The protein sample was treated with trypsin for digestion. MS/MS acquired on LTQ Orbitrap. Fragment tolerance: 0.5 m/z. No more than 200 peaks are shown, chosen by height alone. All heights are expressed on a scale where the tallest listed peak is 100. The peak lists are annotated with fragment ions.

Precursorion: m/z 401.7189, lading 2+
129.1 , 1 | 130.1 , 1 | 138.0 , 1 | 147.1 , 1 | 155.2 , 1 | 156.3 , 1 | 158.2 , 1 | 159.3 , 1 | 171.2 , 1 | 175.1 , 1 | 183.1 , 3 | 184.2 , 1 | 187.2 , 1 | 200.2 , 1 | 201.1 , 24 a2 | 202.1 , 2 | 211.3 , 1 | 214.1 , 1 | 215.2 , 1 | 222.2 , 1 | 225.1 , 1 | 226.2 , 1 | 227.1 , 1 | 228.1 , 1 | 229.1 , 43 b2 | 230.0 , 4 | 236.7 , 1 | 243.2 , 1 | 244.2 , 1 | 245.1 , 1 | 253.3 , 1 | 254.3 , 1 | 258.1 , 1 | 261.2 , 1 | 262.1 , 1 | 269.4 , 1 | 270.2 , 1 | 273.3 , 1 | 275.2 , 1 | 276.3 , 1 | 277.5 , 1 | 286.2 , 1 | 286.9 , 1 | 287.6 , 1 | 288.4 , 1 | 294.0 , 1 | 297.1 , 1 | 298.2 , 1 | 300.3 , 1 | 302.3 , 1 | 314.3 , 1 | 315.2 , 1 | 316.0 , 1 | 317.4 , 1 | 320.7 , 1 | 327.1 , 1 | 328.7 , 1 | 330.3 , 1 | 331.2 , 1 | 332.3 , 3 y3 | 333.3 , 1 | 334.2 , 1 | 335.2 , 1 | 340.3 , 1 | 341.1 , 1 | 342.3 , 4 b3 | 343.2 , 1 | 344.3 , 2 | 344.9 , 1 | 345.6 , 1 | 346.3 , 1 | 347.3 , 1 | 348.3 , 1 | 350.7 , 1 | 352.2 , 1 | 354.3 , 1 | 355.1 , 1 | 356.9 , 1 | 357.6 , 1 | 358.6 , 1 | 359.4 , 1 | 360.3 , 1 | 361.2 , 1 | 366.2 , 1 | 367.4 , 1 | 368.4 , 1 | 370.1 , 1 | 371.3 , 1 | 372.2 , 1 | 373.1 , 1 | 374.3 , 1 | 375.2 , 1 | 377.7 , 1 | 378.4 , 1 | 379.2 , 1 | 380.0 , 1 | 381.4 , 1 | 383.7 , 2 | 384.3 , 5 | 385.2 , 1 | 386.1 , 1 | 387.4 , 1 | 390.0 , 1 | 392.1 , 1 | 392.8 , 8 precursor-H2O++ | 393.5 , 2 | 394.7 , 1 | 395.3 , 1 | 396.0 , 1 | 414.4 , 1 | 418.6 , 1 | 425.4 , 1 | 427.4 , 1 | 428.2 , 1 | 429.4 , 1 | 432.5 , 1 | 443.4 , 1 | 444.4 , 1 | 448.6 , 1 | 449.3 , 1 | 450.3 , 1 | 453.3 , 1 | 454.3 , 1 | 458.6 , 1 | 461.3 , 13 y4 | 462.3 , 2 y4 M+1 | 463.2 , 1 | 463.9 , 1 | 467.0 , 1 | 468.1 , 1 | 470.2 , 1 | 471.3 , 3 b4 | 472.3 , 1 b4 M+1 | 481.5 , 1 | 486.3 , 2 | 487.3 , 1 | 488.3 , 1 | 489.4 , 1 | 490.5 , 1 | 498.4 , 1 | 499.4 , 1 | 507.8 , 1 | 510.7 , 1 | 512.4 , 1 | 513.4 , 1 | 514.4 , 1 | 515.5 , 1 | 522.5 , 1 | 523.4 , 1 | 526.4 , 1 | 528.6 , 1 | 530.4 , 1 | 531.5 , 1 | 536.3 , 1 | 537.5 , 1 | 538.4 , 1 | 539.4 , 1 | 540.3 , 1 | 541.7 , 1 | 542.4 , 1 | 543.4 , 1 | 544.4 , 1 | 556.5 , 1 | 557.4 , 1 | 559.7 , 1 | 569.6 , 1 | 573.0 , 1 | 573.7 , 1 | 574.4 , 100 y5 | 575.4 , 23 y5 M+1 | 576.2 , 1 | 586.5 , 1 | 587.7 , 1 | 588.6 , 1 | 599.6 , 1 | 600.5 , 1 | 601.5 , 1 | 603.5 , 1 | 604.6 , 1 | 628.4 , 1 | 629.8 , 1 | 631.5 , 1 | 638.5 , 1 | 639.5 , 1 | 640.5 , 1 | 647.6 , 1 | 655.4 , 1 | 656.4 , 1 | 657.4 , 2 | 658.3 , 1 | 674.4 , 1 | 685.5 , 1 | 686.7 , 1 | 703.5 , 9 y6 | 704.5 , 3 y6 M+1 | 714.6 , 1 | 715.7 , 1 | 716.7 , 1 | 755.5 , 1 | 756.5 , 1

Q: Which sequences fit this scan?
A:
* VEIEANK, near certain